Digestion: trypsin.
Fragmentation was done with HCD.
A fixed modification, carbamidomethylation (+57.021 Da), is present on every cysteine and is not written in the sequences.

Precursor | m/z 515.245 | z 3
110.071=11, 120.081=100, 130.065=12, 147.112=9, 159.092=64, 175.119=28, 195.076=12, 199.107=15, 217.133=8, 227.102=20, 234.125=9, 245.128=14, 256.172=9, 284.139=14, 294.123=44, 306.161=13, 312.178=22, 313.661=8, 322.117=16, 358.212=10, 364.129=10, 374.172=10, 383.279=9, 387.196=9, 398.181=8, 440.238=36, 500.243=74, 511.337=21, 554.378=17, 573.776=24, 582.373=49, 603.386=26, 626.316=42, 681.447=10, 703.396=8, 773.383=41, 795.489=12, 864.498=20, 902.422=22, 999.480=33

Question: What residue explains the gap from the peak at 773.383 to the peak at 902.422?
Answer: A residue mass of 129.043, that of glutamate (E), matches the observed gap of 129.039.

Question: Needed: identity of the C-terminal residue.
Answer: It is arginine (R).

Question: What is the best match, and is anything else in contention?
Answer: NPWFPEFWQHR
Reliability: confident

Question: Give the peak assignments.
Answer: y1 +R (175.119); y2 +H (312.178); y3 +Q (440.238); y4 +W (626.316); y4 2+ (313.661); y5 +F (773.383); y5 2+ (387.196); y6 +E (902.422); y7 +P (999.480); y7 2+ (500.243); y8 2+ +F (573.776); b3 +NPW (398.181); b2-NH3 (195.076); internal PE-CO (199.107); internal FP-CO (217.133); internal PE (227.102); internal FP (245.128); internal PW (284.139); internal FPE (374.172); imm H (110.071); imm F (120.081); imm W (159.092)

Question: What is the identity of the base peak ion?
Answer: The identity of the m/z 120.081 peak is imm F: the immonium ion of phenylalanine.

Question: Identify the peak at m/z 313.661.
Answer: The signal at m/z 313.661 corresponds to y4 2+, namely the last 4 residues (WQHR), charge 2+.